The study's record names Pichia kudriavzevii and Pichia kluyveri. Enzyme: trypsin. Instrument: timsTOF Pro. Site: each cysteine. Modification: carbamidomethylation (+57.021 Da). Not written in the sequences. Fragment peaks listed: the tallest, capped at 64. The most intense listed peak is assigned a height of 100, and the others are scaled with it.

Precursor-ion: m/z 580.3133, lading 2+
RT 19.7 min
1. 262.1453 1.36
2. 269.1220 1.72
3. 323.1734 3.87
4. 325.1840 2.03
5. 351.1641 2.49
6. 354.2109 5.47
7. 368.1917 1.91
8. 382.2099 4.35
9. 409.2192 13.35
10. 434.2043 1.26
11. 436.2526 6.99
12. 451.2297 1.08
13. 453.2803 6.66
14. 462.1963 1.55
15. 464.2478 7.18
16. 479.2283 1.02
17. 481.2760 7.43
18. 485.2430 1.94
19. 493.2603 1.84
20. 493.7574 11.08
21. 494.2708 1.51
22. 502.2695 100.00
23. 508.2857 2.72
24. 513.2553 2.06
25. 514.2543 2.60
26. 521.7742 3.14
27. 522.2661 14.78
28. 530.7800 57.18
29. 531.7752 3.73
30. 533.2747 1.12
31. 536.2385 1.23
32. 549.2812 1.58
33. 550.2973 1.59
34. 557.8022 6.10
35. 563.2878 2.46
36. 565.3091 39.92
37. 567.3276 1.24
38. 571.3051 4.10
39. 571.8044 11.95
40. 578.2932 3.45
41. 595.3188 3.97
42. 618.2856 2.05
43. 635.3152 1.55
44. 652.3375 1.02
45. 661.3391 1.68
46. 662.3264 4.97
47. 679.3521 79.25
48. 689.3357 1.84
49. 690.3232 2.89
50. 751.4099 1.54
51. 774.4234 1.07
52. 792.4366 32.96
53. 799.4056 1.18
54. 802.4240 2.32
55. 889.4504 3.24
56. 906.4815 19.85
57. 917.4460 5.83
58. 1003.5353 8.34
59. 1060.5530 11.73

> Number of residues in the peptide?
11 residues.

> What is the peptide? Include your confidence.
VGPNLNGVFSR, 99%

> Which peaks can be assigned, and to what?
  409.2192 y3
  508.2857 y4
  565.3091 y5
  679.3521 y6
  792.4366 y7
  906.4815 y8
  1003.5353 y9
  502.2695 y9^2
  1060.5530 y10
  530.7800 y10^2
  368.1917 b4
  481.2760 b5
  595.3188 b6
  652.3375 b7
  751.4099 b8
  661.3391 y6-H2O
  662.3264 y6-NH3
  774.4234 y7-H2O
  889.4504 y8-NH3
  493.2603 y9-H2O^2
  493.7574 y9-NH3^2
  521.7742 y10-H2O^2
  522.2661 y10-NH3^2
  351.1641 b4-NH3
  464.2478 b5-NH3
  578.2932 b6-NH3
  635.3152 b7-NH3
  453.2803 a5
  567.3276 a6
  571.3051 parent-H2O^2
  571.8044 parent-NH3^2
  269.1220 GPN internal
  325.1840 PNL internal
  382.2099 GPNL internal